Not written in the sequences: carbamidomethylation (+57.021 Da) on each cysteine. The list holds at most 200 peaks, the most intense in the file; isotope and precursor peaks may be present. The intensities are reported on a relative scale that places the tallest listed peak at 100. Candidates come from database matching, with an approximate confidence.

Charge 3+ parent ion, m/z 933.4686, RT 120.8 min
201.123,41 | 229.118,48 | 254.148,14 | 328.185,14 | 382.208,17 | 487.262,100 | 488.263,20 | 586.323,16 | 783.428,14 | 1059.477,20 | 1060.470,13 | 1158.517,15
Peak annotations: 201.123 -> a2; 229.118 -> b2; 254.148 -> int PGV; 328.185 -> b3; 382.208 -> int PGVQ; 487.262 -> y5; 488.263 -> y5 isotope; 586.323 -> y6; 783.428 -> b8; 1059.477 -> y10; 1158.517 -> y11
Best match: DLVADAVVTEFPGVQVVDQDDVPGTGR - 90%
Modified residues: none
Elemental formula: C121H192N32O44
Calculated mass: 2797.3770 Da
Error: +2.5 ppm
Bond coverage: 7 of 26
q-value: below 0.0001
Measured neutral mass: 2797.384 Da
Stretches of unproven order: D1-L2, A4-V8, T9-V16, D18-D21, P23-R27

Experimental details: Source species: Microbacterium sp. LEw-1055. Experimental condition: strain: Viu22. The protein sample was treated with trypsin for digestion. Mass spectrometer: Q Exactive HF.